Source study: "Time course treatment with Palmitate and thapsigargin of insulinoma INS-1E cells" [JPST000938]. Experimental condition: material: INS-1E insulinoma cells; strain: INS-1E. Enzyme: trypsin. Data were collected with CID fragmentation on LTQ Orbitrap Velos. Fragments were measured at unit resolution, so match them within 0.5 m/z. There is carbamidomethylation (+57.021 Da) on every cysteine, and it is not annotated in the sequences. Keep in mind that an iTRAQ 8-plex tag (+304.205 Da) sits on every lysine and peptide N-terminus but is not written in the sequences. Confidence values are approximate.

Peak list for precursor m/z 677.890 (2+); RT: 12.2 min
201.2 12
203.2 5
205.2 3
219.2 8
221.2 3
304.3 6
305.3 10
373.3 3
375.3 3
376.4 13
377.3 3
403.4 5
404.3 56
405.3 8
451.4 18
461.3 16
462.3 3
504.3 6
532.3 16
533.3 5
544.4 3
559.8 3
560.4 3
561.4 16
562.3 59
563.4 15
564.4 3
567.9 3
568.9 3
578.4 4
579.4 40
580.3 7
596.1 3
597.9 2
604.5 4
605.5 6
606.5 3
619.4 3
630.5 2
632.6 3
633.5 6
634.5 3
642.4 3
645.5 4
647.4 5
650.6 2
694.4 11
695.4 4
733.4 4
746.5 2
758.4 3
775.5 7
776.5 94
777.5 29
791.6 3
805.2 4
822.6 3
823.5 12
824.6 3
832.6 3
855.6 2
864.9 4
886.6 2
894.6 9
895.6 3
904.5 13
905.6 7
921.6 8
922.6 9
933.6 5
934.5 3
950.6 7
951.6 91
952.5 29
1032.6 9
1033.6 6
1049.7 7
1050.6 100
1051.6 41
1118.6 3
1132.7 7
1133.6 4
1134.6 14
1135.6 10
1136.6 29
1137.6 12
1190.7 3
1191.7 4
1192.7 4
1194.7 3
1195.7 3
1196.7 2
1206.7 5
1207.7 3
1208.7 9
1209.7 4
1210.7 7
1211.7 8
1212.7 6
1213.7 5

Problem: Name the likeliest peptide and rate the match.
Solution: VGAEDQK, probability 99%

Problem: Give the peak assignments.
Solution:
a1	376.4
b1	404.3
b1 iso1	405.3
y1	451.4
b2	461.3
b2 iso1	462.3
a3	504.3
b3	532.3
b3 iso1	533.3
y2-H2O	561.4
y2	579.4
y2 iso1	580.3
a4	633.5
y3	694.4
y3 iso1	695.4
b5-H2O	758.4
b5	776.5
b5 iso1	777.5
y4	823.5
y4 iso1	824.6
b6-H2O	886.6
y5	894.6
y5 iso1	895.6
b6	904.5
b6 iso1	905.6
y6-H2O	933.6
y6	951.6
y6 iso1	952.5

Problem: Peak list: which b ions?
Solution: b1, b2, b3, b5 and b6.

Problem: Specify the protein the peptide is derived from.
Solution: diphthine methyl ester synthase (Dph5, F7F6W5, Rattus norvegicus), residues 225 to 231.